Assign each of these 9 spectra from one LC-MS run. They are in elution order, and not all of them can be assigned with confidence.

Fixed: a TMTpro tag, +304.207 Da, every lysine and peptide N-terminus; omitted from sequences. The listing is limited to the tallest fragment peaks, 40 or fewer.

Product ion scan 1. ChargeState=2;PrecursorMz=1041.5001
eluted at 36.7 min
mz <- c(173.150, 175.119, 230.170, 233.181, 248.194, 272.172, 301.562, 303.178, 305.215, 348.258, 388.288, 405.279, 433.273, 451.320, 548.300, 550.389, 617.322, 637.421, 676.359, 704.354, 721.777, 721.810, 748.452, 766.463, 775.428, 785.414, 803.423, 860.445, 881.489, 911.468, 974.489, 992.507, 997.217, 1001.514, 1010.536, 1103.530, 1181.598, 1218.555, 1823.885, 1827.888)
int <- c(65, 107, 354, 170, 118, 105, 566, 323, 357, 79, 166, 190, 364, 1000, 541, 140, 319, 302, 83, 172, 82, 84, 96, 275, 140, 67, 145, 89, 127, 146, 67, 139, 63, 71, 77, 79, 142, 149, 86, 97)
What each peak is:
- y1+, 451.320
- b2+, 548.300
- b1+, 433.273
- cleaved tag, 305.215
- b3-H3PO4+, 617.322
- y3+, 637.421
- y4+, 766.463
- a1+, 405.279
- b4-H3PO4+, 704.354
- b9-H3PO4+, 1218.555
- b5-H3PO4+, 803.423
- y8+, 1181.598
- y2+, 550.389
- precursor-H3PO4++, 992.507
- y5+, 881.489
- y4-H2O+, 748.452
- b6-H3PO4+, 860.445
- b8-H3PO4+, 1103.530
- y6+, 1010.536
- b7-H3PO4+, 974.489
Proposed sequence: QDS[Phospho]SVGNEDESVK
P(correct): 75%
Not ruled out: QDSS[Phospho]VGNEDESVK, probability 25%
These differ only in where the modification sits.

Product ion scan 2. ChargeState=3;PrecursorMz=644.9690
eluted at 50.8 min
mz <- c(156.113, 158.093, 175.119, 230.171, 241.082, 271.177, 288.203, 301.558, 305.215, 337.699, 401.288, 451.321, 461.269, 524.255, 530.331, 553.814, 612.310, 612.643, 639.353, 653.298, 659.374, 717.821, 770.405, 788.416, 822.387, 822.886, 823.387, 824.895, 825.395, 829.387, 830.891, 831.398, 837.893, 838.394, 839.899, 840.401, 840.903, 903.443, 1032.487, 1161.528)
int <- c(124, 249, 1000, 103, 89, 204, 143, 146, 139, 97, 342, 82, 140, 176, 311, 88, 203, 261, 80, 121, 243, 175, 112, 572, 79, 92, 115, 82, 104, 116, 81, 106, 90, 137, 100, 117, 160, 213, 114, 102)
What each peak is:
- y1+, 175.119
- y6+, 788.416
- y3+, 401.288
- y4+, 530.331
- precursor-H3PO4+++ 13C, 612.643
- y1-NH3+, 158.093
- y5+, 659.374
- y7+, 903.443
- y2-NH3+, 271.177
- precursor-H3PO4+++, 612.310
- b7-H3PO4++, 524.255
- b10-H3PO4++, 717.821
- y2+, 288.203
- b2-H3PO4+, 461.269
- cleaved tag, 305.215
- b9-H3PO4++, 653.298
- y8+, 1032.487
- y6-H2O+, 770.405
- y9+, 1161.528
- b4-H3PO4++, 337.699
Proposed sequence: S[Phospho]SGREEDEEELLR
P(correct): 65%
Not ruled out: SS[Phospho]GREEDEEELLR, probability 35%
These differ only in where the modification sits.

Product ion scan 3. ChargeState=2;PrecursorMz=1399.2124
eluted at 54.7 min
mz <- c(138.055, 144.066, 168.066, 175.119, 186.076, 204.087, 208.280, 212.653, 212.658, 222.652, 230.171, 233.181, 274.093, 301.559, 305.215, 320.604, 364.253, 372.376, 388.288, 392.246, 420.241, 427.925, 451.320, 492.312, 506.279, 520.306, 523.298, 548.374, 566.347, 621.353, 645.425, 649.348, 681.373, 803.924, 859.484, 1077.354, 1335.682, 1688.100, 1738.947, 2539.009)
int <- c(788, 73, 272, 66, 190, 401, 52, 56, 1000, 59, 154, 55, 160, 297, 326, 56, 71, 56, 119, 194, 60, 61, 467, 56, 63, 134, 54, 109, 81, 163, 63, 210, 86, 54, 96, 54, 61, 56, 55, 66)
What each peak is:
- y1+, 451.320
- cleaved tag, 305.215
- b3+, 649.348
- b1+, 392.246
- a3+, 621.353
- b2+, 520.306
- b5+, 859.484
- y3+, 681.373
- y2+, 566.347
- a1+, 364.253
- a2+, 492.312
Proposed sequence: SQEPIS[Phospho]NDQKVSDDDK
P(correct): 60%
Not ruled out: SQEPISNDQKVS[Phospho]DDDK, probability 30%
These differ only in where the modification sits.

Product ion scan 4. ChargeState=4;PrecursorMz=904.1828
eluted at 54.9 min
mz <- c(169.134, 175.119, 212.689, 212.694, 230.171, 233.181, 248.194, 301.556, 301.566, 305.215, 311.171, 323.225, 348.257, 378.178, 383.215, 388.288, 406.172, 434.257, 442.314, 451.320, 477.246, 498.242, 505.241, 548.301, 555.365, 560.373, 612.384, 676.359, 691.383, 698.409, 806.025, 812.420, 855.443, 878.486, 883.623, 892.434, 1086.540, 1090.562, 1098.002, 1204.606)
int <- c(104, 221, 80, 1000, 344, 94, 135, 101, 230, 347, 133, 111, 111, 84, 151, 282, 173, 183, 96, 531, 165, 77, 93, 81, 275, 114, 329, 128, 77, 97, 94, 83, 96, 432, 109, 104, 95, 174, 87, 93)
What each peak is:
- y1+, 451.320
- cleaved tag, 305.215
- y5++, 612.384
- y4++, 555.365
- b1+, 434.257
- b3+, 676.359
- y2+, 883.623
- b5+, 892.434
- y7++, 698.409
- y2++, 442.314
- b2+, 548.301
- b7++, 691.383
Proposed sequence: ENQSEGKGS[Phospho]DSDS[Phospho]EGDNPEKK
P(correct): 35%
Not ruled out: ENQSEGKGSDS[Phospho]DS[Phospho]EGDNPEKK, probability 35%; ENQSEGKGS[Phospho]DS[Phospho]DSEGDNPEKK, probability 30%
These differ only in where the modification sits.

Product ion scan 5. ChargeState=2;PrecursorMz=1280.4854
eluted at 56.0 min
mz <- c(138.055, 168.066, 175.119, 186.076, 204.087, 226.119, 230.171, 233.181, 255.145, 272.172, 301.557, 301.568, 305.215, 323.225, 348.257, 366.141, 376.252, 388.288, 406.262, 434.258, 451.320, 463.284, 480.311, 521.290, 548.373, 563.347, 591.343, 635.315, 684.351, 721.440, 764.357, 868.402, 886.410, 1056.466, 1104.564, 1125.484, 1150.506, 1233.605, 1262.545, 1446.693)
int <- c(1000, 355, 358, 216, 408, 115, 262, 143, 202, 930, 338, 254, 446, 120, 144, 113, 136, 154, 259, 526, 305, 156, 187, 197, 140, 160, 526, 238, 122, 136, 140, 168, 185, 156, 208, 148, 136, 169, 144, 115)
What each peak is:
- y2+, 272.172
- b1+, 434.258
- cleaved tag, 305.215
- y1+, 175.119
- a1+, 406.262
- y5+, 635.315
- y2-NH3+, 255.145
- b2+, 521.290
- b5+, 886.410
- b5-H2O+, 868.402
- y8+, 1056.466
- y9-H3PO4+, 1125.484
- y10-H3PO4+, 1262.545
- y6+, 764.357
- b3+, 684.351
Proposed sequence: ESYSDS[Phospho]M[Oxidation]HS[Phospho]YEEFSEPR
P(correct): 90%
Not ruled out: ESYS[Phospho]DSM[Oxidation]HS[Phospho]YEEFSEPR, probability 10%
These differ only in where the modification sits.
Error: +2.0 ppm
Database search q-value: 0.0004

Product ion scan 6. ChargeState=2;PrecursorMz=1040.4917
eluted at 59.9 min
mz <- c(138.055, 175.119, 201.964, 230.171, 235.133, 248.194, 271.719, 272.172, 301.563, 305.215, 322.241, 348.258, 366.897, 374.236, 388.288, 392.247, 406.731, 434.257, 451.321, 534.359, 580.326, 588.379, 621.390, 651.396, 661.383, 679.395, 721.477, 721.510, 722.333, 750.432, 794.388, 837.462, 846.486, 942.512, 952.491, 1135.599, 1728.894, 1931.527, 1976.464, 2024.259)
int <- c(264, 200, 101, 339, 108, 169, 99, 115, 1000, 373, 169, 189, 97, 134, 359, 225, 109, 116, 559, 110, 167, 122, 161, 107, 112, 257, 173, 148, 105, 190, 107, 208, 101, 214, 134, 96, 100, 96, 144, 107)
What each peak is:
- y1+, 451.321
- cleaved tag, 305.215
- b4+, 679.395
- b1+, 392.247
- y5-H3PO4+, 837.462
- b5+, 750.432
- b3+, 580.326
- y3-H3PO4+, 621.390
- y6-H3PO4+, 952.491
- b4-H2O+, 661.383
- y2-H3PO4+, 534.359
- a4+, 651.396
Proposed sequence: SSTVAS[Phospho]LDTDST[Phospho]K
P(correct): 85%
Not ruled out: SSTVAS[Phospho]LDTDS[Phospho]TK, probability 10%
These differ only in where the modification sits.
Error: +0.8 ppm

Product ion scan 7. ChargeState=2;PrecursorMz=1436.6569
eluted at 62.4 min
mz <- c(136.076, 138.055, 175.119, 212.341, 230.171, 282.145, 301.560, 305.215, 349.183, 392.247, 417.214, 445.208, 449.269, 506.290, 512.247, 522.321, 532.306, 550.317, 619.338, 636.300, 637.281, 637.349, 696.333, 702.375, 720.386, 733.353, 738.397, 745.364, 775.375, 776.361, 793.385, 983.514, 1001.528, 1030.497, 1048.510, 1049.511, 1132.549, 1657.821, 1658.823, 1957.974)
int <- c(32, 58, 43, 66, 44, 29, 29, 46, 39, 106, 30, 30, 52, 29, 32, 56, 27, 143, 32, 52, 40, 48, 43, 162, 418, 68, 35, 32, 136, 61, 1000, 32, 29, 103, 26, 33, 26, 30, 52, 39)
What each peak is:
- y7+, 793.385
- b5-H2O+, 720.386
- b3+, 550.317
- y7-H2O+, 775.375
- b1+, 392.247
- y10-H2O+, 1030.497
- y7-NH3+, 776.361
- a3+, 522.321
- b2+, 449.269
- y17-H3PO4+ 13C, 1658.823
- b4+, 637.349
- cleaved tag, 305.215
- y1+, 175.119
- y6+, 696.333
- y3+, 349.183
- b5+, 738.397
- y10+ 13C, 1049.511
- immonium Y, 136.076
- b4-H2O+, 619.338
- y4+, 512.247
- y17-H3PO4+, 1657.821
- int. PPSY, 445.208
- int. PPS, 282.145
- b3-H2O+, 532.306
- y10+, 1048.510
Proposed sequence: SGTSTPTT[Phospho]PGSTAIT[Phospho]PGTPPSYSSR
P(correct): 40%
Not ruled out: SGTSTPT[Phospho]TPGSTAIT[Phospho]PGTPPSYSSR, probability 15%; SGTSTPTT[Phospho]PGSTAITPGT[Phospho]PPSYSSR, probability 10%; SGTSTPTT[Phospho]PGS[Phospho]TAITPGTPPSYSSR, probability 5%
These differ only in where the modification sits.

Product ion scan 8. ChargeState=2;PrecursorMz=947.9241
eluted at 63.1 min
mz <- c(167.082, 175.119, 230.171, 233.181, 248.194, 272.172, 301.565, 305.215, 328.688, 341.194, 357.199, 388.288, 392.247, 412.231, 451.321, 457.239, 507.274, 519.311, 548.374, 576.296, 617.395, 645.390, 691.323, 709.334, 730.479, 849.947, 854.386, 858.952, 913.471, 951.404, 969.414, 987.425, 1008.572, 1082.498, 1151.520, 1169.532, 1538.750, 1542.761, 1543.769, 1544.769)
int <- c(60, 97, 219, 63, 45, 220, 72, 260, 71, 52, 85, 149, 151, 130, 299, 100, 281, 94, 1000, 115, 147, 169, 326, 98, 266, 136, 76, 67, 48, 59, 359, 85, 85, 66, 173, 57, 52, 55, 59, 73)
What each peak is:
- y2+, 548.374
- b6-H3PO4+, 969.414
- b4-H3PO4+, 691.323
- y1+, 451.321
- b2+, 507.274
- y4-H3PO4+, 730.479
- cleaved tag, 305.215
- b1+, 392.247
- y3-H3PO4+, 617.395
- b3-H3PO4+, 576.296
- y6-H3PO4+, 1008.572
- b5-H3PO4+, 854.386
- b7-H3PO4+, 1082.498
Proposed sequence: SDS[Phospho]DYDLS[Phospho]PK
P(correct): 99%
Error: +2.2 ppm

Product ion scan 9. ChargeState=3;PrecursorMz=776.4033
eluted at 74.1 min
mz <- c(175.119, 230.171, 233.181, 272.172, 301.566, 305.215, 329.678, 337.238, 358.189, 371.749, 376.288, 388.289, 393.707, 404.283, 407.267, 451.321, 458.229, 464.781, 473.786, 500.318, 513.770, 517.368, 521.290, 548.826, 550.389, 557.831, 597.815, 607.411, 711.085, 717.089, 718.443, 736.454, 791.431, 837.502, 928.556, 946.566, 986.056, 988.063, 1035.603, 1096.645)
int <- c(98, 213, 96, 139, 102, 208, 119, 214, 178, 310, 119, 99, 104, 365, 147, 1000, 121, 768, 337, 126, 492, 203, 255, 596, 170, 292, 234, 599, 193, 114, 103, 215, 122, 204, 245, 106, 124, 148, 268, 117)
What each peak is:
- y1+, 451.321
- b6-H3PO4++, 464.781
- y3+, 607.411
- b6++, 513.770
- b1+, 404.283
- b4-H3PO4++, 371.749
- y7+, 1035.603
- b6-H3PO4+, 928.556
- b8-H3PO4++, 597.815
- y4+, 736.454
- b3++, 337.238
- cleaved tag, 305.215
- y5+, 837.502
- b2+, 517.368
- y2+, 550.389
- b5-H3PO4++, 407.267
- a1+, 376.288
- y4-H2O+, 718.443
Proposed sequence: VIRS[Phospho]ADVS[Phospho]PTTEGVK
P(correct): 99%
Error: +2.1 ppm

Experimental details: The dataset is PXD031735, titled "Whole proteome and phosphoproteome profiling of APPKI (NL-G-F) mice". Species: Mus musculus. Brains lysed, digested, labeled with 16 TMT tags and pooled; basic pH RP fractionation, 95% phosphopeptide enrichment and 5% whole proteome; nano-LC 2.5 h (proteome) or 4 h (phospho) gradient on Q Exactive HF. For digestion, trypsin was used. Instrument used: Q Exactive HF. Fragmentation used: HCD.